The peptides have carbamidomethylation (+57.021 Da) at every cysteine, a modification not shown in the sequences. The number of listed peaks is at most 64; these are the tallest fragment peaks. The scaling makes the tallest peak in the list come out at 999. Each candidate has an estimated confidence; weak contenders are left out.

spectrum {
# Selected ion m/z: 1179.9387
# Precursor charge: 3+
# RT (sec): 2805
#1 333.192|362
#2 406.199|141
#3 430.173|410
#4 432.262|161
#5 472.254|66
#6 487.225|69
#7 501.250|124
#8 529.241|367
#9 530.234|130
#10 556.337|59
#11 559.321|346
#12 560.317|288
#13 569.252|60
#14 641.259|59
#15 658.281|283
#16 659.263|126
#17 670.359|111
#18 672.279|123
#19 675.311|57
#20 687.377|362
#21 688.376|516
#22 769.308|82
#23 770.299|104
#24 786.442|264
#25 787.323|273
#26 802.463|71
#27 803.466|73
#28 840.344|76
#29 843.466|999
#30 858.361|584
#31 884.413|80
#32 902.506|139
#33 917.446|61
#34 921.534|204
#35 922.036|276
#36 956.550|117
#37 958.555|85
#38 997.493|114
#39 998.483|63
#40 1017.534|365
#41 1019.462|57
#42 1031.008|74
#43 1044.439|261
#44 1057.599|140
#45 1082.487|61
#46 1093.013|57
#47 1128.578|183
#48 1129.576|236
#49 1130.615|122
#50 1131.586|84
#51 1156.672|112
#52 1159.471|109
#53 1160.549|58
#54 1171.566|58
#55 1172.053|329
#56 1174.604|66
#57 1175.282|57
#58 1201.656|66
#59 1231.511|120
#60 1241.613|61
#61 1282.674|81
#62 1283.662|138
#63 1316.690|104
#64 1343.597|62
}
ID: TAYLGYNTLTALPENIDAMESLVTLGVQGNQLK (confidence 90%)
Formula: C156H253N39O52S
Bond coverage: 10 of 32
Order taken from the database: T1-T8, T10-L12, P13-L22, G29-K33
Annotation: 559.321 = y5 | 687.377 = y6 | 786.442 = y7 | 843.466 = y8 | 956.550 = y9 | 1057.599 = y10 | 1156.672 = y11 | 1128.578 = y21^2+ | 884.413 = b8 | 997.493 = b9 | 1282.674 = b12 | 569.252 = int. PENID
Probable co-eluting peptide: WDQVEEAWDAIDTIQQVWK [z=2] - 333.192 = y2 | 430.173 = b3 | 432.262 = y3 | 529.241 = b4 | 560.317 = y4 | 658.281 = b5 | 688.376 = y5 | 787.323 = b6 | 858.361 = b7 | 902.506 = y7 | 1017.534 = y8 | 1044.439 = b8 | 1130.615 = y9 | 1159.471 = b9 | 1201.656 = y10

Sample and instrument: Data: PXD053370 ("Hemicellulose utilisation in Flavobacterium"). The biological source of the sample is Flavobacterium sp. F52. Sample conditions: strain: DSM2064 (UW101); material: whole cells; medium: minimal A medium with glucose. Proteins were digested with trypsin. The instrument in this experiment was Orbitrap Fusion.